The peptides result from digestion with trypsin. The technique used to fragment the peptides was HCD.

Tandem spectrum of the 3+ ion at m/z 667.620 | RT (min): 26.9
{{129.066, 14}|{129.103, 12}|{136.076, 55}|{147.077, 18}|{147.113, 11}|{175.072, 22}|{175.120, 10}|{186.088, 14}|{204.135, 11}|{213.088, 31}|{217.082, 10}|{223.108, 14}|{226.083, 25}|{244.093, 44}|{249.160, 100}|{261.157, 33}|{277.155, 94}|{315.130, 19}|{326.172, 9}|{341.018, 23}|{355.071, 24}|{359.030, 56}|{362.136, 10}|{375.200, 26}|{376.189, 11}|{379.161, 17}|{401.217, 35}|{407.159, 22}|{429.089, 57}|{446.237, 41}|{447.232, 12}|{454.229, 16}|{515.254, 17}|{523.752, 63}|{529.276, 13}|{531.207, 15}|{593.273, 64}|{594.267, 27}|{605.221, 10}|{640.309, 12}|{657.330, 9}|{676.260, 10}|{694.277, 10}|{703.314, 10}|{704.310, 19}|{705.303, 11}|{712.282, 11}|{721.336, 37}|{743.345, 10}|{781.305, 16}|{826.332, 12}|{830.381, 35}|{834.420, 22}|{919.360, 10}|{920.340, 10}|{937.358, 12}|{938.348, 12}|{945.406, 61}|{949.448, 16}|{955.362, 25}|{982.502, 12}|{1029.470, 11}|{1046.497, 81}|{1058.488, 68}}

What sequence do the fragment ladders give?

Precursor (3+) at m/z 667.620: neutral mass 1999.838 Da.

y ladder, starting at 19.018 for water plus a proton, read from the C-terminus:
y1 147.113: +128.095 = K
y2 204.135: +57.022 = G
y3 261.157: +57.022 = G
y4 375.200: +114.043 = N
y5 446.237: +71.037 = A
y6 593.273: +147.036 = M(+15.99)
y7 721.336: +128.063 = Q
y8 834.420: +113.084 = L/I
y9 949.448: +115.028 = D
y10 1046.497: +97.049 = P
Going from the last y ion to the whole peptide (MH+): 954.35 = an unresolved gap

b series, read from the N-terminus, starting from a proton (1.007):
b2 175.072: +174.065 = maybe S + S
b ion 712.282: +537.210 = an unresolved gap
b ion 826.332: +114.050 = N
b ion 955.362: +129.030 = E

So far the sequence reads (174.065 Da)(537.210 Da)NEPDLQM[Oxidation]ANGGK, with masses in place of the unread parts. Each L may be isoleucine.

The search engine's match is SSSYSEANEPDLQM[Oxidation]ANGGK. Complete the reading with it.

174.065: SS, 174.064 by calculation
537.210: SYSEA, 537.207 by calculation
Peptide mass: 1999.843 Da (calculated).

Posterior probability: 99%
Assigned peaks: 147.113: y(1) | 204.135: y(2) | 261.157: y(3) | 375.200: y(4) | 446.237: y(5) | 593.273: y(6) | 721.336: y(7) | 834.420: y(8) | 949.448: y(9) | 1046.497: y(10) | 523.752: y(10)^2 | 175.072: b(2) | 712.282: b(7) | 826.332: b(8) | 955.362: b(9) | 129.103: y(1)-18 | 529.276: y(6)-64 | 657.330: y(7)-64 | 704.310: y(7)-17 | 982.502: y(10)-64 | 1029.470: y(10)-17 | 244.093: b(3)-18 | 407.159: b(4)-18 | 694.277: b(7)-18 | 937.358: b(9)-18 | 938.348: b(9)-17 | 147.077: a(2) | 186.088: int(AN) | 213.088: int(PD) | 217.082: int(SE) | 315.130: int(EAN) | 326.172: int(PDL) | 454.229: int(PDLQ) | 136.076: immonium Y